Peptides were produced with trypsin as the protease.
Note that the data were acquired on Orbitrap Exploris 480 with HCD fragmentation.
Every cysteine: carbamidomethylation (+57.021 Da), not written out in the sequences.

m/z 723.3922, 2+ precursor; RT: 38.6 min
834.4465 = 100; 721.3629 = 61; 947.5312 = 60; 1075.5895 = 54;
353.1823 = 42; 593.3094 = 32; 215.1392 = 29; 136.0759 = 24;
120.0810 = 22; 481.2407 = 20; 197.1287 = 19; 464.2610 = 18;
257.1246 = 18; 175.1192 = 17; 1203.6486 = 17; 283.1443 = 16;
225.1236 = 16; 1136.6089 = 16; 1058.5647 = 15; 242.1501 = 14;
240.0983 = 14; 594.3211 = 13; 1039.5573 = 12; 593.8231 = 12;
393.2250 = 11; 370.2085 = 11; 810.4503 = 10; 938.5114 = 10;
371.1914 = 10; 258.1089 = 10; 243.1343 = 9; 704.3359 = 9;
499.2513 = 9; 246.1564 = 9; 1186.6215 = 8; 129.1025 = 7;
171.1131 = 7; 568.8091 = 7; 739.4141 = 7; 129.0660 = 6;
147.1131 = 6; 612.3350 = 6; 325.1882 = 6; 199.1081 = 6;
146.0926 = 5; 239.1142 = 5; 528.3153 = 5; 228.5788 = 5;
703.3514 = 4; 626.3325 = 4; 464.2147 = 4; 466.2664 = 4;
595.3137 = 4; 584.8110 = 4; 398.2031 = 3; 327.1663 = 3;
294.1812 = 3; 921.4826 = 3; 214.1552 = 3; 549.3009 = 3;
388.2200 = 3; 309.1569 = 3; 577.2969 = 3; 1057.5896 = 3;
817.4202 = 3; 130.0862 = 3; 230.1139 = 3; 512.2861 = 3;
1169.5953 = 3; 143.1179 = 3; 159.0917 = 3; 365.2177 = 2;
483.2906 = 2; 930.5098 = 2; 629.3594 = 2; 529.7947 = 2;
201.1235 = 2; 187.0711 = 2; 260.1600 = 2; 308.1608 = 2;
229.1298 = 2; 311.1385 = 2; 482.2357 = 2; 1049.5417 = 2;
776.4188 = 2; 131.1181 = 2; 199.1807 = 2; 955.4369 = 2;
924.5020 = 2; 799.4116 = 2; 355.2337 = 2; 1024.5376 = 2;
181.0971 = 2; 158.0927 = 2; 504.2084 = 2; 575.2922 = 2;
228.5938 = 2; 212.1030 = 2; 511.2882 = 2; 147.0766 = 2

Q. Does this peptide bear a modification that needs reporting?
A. Negative.

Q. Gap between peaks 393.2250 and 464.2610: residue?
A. The spacing comes out at 71.0360. That corresponds to alanine (A), residue mass 71.0371.

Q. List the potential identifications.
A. {"ELQQLLQEAFAR": 0.99}

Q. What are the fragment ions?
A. y7 at 834.4465 | y6 at 721.3629 | y8 at 947.5312 | y9 at 1075.5895 | b3-H2O at 353.1823 | y5 at 593.3094 | a2 at 215.1392 | immonium F at 120.0810 | b4-H2O at 481.2407 | y4 at 464.2610 | QQ internal at 257.1246 | y1 at 175.1192 | y10 at 1203.6486 | b2-H2O at 225.1236 | y9-NH3 at 1058.5647 | LQ internal at 242.1501 | QE-H2O internal at 240.0983 | b5-H2O at 594.3211 | y3 at 393.2250 | LQQ internal at 370.2085 | b3 at 371.1914 | QE internal at 258.1089 | b2 at 243.1343 | y6-NH3 at 704.3359 | b4 at 499.2513 | y2 at 246.1564 | y10-NH3 at 1186.6215 | b5 at 612.3350 | y6-H2O at 703.3514 | b5-NH3 at 595.3137 | LQ-CO internal at 214.1552 | y7-NH3 at 817.4202 | QE-CO internal at 230.1139 | LQQL internal at 483.2906 | y8-NH3 at 930.5098 | y2-NH3 at 229.1298 | QLL internal at 355.2337 | y1-NH3 at 158.0927 | y5-H2O at 575.2922

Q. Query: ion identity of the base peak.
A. m/z 834.4465 represents y7, namely the last 7 residues (LQEAFAR), charge 1+.

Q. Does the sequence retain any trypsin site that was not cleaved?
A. No site was missed.